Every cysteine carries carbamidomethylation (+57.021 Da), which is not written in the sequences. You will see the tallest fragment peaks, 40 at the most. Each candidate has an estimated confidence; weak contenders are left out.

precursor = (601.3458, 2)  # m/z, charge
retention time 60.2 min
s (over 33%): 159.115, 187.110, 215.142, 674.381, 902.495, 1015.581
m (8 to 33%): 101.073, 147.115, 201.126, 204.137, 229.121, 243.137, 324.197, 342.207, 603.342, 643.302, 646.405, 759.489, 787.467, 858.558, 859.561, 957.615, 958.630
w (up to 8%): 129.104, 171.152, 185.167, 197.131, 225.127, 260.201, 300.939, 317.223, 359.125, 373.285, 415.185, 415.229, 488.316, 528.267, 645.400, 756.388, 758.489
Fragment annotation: 159.115: a2, 187.110: b2, 902.495: y8, 1015.581: y9, 674.381: y6, 787.467: y7, 229.121: int. ID, 603.342: y5, 147.115: y1, 201.126: int. ID-CO, 373.285: y3, 488.316: y4, 260.201: y2, 129.104: y1-H2O, 415.185: int. DIAD, 415.229: b4
Possible sequences:
1) SVIDIADDLIK (very strong)
Molecular formula: C53H92N12O19
Theoretical neutral mass: 1200.6602 Da
Mass error: +14.0 ppm
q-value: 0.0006
Source protein: Transcription-repair-coupling factor (mfd, A0A2X0SDE7)
Protein positions: 584-594
Residues whose order the peaks leave open: S1-V2
Looks chimeric with: ELVVLNTLLGK (2+, m/z 599.88): 204.137: y2, 243.137: b2, 317.223: y3, 342.207: b3, 645.400: y6, 758.489: y7

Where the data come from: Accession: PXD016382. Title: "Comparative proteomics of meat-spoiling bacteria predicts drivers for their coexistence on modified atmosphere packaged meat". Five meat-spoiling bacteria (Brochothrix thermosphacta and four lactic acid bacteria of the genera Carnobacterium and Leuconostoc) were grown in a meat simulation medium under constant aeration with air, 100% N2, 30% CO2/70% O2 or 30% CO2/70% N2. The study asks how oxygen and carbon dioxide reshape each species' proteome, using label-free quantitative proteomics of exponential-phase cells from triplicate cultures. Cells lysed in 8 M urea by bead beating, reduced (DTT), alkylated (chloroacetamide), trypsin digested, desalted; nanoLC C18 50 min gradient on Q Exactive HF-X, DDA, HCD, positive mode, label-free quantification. The protease used was trypsin. Tandem mass spectra were obtained on Q Exactive HF-X by means of HCD fragmentation.